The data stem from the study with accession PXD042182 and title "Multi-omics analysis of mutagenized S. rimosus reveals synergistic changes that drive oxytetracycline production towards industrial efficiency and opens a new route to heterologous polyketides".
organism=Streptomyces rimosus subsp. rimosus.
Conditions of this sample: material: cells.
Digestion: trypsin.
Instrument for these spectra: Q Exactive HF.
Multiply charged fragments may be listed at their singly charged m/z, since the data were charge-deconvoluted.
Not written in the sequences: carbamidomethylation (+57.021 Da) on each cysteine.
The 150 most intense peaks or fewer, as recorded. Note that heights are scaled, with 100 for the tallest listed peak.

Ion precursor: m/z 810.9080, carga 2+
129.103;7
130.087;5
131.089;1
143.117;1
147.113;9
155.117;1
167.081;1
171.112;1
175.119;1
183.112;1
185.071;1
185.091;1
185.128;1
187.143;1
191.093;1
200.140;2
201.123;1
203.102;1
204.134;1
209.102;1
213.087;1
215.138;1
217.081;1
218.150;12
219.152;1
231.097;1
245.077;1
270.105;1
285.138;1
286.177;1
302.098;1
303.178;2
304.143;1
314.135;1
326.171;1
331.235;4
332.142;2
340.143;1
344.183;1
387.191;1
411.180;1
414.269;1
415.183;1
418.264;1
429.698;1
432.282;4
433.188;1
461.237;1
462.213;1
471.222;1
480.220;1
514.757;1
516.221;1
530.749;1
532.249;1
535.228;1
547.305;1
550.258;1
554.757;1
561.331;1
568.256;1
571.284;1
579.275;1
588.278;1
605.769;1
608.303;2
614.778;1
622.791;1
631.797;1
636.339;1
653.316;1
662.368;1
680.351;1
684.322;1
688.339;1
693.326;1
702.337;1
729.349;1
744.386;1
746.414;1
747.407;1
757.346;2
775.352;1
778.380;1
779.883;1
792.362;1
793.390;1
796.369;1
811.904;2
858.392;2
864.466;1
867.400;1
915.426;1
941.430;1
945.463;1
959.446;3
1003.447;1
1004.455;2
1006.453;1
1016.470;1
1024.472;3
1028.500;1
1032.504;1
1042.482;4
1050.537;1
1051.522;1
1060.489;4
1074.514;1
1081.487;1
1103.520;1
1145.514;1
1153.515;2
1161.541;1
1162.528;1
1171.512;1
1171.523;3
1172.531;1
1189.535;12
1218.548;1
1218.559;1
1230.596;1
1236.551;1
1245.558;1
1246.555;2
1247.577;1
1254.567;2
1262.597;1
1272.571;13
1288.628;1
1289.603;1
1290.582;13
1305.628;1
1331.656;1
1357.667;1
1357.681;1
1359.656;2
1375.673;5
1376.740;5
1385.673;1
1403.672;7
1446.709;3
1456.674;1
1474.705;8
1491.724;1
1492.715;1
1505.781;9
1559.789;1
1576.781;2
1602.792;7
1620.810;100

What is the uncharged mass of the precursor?
The calculation (m/z − 1.00728) × 2 returns 1619.801 Da.

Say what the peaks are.
precursor 1620.81
b12-H2O 1272.57
b12 1290.58
y2 218.15
b11 1189.54
y1 147.11
y14 1505.78
b14 1474.71
b13 1403.67
y1-H2O 129.10
a13 1375.67
y1-NH3 130.09
y13 1376.74
y4 432.28
b10-H2O 1042.48
y3 331.24
b10 1060.49
b9 959.45
a14 1446.71
b11-H2O 1171.52
y2-H2O 200.14
b8 858.39
b7 757.35
b3 302.10
a12 1262.60
b5 571.28
y10 1050.54
internal ET-H2O 213.09
b9-H2O 941.43
a11 1161.54
b2 245.08
b13-H2O++ 693.33
y8 864.47
y14-H2O++ 744.39
a2 217.08
internal ET 231.10
internal TL 215.14
internal TT-H2O 185.09
internal TL-CO 187.14
b9-H2O++ 471.22
y6 662.37
b4 415.18
y2 13C 219.15
internal TT 203.10
b10++ 530.75
y2-NH3 201.12
internal GI 171.11
a10 1032.50
a4 387.19
internal ETL-H2O 326.17
b8++ 429.70
internal LA 185.13
b11-H2O 13C 1172.53
internal GI-CO 143.12
b14-NH3++ 729.35
internal ETL 344.18
b13++ 702.34
y1-NH3 13C 131.09
internal TLA 286.18
y4-H2O 414.27

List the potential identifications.
1. DEGIRGETTTETLAK (0.99)

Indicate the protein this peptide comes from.
Probable acetyl-CoA acetyltransferase (SRIMR7_12435, A0ABY3Z019), residues 224 to 238.

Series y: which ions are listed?
y1, y2, y3, y4, y6, y8, y10, y13 and y14.

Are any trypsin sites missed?
1 altogether: after R5.

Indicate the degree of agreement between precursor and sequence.
The calculated m/z is 810.9074, so the error is +0.7 ppm.